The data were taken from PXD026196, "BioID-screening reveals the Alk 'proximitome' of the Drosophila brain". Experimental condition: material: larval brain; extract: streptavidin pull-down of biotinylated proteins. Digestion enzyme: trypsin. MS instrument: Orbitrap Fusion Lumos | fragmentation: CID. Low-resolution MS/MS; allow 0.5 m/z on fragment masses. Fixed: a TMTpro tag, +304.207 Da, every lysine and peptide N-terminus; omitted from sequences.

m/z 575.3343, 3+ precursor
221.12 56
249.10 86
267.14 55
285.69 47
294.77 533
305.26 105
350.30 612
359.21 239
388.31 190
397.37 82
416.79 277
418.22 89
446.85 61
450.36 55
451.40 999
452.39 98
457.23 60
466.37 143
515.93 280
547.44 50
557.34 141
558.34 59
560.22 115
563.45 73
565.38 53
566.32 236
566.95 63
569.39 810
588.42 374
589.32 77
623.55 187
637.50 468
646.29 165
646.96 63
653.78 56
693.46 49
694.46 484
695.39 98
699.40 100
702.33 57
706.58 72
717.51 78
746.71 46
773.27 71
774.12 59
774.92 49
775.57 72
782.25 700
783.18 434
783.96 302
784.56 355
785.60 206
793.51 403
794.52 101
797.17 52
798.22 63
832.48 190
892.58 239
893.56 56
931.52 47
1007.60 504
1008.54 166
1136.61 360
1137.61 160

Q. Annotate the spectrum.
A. 451.40 -> y1 +K | 588.42 -> y2 +H | 294.77 -> y2++ | 717.51 -> y3 +E | 359.21 -> y3++ | 832.48 -> y4 +D | 416.79 -> y4++ | 931.52 -> y5 +V | 466.37 -> y5++ | 515.93 -> y6++ +V | 418.22 -> b1 +L | 565.38 -> b2 +F | 694.46 -> b3 +E | 793.51 -> b4 +V | 397.37 -> b4++ | 892.58 -> b5 +V | 446.85 -> b5++ | 1007.60 -> b6 +D | 1136.61 -> b7 +E | 637.50 -> b8++ +H | 699.40 -> y3-H2O | 547.44 -> b2-H2O | 775.57 -> b4-H2O | 388.31 -> b4-H2O++ | 452.39 -> y1 isotope | 589.32 -> y2 isotope | 695.39 -> b3 isotope | 794.52 -> b4 isotope | 893.56 -> b5 isotope | 1008.54 -> b6 isotope | 1137.61 -> b7 isotope

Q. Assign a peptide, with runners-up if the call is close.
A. LFEVVDEHK
Conf.: secure, 99%

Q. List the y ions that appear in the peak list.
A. y1, y2, y3, y4, y5 and y6.

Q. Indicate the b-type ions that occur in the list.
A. b1, b2, b3, b4, b5, b6, b7 and b8.

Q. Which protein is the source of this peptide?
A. Small ribosomal subunit protein eS6 (RpS6, P29327), residues 15 to 23 (shared; other genes: 1).